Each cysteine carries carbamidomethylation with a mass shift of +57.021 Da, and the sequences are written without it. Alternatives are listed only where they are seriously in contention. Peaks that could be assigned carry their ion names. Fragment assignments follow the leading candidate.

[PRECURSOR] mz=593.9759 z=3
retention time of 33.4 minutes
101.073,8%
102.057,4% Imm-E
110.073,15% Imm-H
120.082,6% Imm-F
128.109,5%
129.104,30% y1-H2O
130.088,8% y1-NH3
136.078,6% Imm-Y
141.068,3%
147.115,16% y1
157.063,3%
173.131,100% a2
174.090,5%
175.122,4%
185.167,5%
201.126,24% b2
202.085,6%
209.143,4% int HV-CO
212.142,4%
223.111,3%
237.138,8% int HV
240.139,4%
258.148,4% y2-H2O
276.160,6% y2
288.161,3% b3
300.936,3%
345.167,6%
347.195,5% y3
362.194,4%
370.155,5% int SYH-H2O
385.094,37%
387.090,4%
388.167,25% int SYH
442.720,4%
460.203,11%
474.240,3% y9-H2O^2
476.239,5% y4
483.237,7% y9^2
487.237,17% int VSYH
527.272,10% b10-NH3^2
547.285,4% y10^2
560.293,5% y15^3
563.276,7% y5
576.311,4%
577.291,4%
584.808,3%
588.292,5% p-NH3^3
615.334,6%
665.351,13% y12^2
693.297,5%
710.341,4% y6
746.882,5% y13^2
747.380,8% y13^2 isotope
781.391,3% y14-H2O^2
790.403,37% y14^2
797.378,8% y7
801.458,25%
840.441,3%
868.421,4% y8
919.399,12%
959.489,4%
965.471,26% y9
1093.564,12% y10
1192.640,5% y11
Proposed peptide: TVSYHVKPASFSEAEK [99%]
Modified residues: none
Chemical formula: C80H122N20O26
Calculated mass: 1778.8839 Da
Bonds covered: 15 of 15
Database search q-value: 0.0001
Observed mass: 1778.906 Da

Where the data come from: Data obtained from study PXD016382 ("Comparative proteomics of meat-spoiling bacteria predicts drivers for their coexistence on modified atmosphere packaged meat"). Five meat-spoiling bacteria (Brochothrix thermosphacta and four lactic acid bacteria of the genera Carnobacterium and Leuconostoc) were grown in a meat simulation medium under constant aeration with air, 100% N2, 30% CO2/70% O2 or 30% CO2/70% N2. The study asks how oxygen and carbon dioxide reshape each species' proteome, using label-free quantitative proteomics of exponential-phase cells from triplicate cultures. Sample conditions: material: bacterial cells; medium: meat simulation medium; time: exponential growth phase. The sample was digested using trypsin. The instrument was Q Exactive HF-X, and the fragmentation method was HCD.